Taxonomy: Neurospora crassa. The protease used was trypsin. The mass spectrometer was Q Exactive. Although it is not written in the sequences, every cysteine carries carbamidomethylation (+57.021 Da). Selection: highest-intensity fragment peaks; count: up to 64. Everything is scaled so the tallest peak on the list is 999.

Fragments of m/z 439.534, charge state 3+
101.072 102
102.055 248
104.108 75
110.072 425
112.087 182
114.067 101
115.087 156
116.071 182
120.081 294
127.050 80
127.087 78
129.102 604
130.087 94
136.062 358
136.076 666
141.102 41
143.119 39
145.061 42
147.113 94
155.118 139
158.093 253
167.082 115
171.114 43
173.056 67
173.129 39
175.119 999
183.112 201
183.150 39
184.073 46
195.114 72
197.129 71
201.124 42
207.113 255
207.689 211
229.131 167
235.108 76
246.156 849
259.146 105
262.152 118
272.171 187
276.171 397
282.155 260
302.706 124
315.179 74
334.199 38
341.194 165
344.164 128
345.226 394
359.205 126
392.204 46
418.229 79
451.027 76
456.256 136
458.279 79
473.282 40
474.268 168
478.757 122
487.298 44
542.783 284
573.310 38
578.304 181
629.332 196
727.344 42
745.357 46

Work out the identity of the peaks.
175.119 y1, 246.156 y2, 345.226 y3, 474.268 y4, 276.171 b2, 158.093 y1-NH3, 229.131 y2-NH3, 456.256 y4-H2O, 259.146 b2-NH3, 458.279 b4-H3PO4, 745.357 b7-H3PO4, 102.055 Imm-E, 112.087 Imm-R-NH3, 120.081 Imm-F

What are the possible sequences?
KFS[Phospho]LDGDEVAR - 99%